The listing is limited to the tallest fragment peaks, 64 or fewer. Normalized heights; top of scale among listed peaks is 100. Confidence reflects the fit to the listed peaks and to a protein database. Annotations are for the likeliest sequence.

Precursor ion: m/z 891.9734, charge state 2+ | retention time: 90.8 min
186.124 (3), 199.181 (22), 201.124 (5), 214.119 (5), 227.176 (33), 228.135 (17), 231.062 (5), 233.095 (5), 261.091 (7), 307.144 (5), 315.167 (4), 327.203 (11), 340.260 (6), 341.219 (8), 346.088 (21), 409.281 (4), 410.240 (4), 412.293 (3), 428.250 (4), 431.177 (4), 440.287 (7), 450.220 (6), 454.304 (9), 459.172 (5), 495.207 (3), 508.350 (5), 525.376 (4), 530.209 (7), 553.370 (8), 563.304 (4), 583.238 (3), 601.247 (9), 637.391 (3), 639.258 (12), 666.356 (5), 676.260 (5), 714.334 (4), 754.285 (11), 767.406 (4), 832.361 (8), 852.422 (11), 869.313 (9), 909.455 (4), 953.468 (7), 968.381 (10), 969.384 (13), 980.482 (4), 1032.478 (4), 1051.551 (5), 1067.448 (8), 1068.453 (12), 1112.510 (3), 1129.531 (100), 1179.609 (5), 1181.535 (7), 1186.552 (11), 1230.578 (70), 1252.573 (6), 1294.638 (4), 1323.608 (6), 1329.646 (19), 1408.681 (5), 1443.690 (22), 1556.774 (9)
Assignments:
676.260 → y(6)+
832.361 → y(7)+
1032.478 → y(9)+
1129.531 → y(10)+
1230.578 → y(11)+
1329.646 → y(12)+
1443.690 → y(13)+
1556.774 → y(14)+
227.176 → b(2)+
340.260 → b(3)+
454.304 → b(4)+
553.370 → b(5)+
261.091 → y(2)-NH3+
1112.510 → y(10)-NH3+
637.391 → b(6)-NH3+
199.181 → a(2)+
525.376 → a(5)+
186.124 → NV-CO internal
201.124 → VT internal
214.119 → NV internal
228.135 → LN internal
315.167 → NVT internal
327.203 → LNV internal
341.219 → LLN internal
428.250 → LNVT internal
440.287 → LLNV internal
666.356 → PTVRPD internal
Top candidate: LLLNVTPTVRPDADQM
Certainty: high
Modified residues: none
Theoretical neutral mass: 1781.9346 Da
Bonds covered: 8 of 15
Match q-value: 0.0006
Termini: one end was not made by the enzyme
Residues whose order the peaks leave open: T8-V9, P11-M16

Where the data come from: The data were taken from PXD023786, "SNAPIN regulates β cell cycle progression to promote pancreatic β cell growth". Taxon: Mus musculus. The peptides come from proteins digested with trypsin. Instrument: Orbitrap Fusion Lumos, HCD.